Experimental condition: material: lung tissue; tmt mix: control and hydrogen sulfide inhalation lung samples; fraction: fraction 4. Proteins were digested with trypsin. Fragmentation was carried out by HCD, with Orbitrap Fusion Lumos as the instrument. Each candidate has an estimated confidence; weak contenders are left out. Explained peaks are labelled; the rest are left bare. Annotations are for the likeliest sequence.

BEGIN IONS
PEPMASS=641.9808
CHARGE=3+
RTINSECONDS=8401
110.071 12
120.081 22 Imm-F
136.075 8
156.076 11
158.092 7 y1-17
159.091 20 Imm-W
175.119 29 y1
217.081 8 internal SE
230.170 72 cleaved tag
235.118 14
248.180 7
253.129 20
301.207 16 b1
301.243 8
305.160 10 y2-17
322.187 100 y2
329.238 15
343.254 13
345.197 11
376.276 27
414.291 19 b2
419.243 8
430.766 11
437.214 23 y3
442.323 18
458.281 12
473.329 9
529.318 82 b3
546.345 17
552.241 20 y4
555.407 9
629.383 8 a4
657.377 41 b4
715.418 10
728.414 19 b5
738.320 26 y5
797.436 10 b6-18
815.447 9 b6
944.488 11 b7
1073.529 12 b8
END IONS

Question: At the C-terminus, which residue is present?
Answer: That is arginine (R).

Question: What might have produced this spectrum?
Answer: (tmt)-ALDQASEEIWN(deam)DFR
How sure: confident, 99%

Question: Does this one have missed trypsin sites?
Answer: Zero missed sites.

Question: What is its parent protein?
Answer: Methionine aminopeptidase 2 (METAP2, I3LSP1), residues 156 to 169; number of other genes with the same peptide: 1.

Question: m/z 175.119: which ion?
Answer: The m/z 175.119 peak is y1, meaning the last residue (R), charge 1+.

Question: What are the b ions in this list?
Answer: b1, b2, b3, b4, b5, b6, b7 and b8.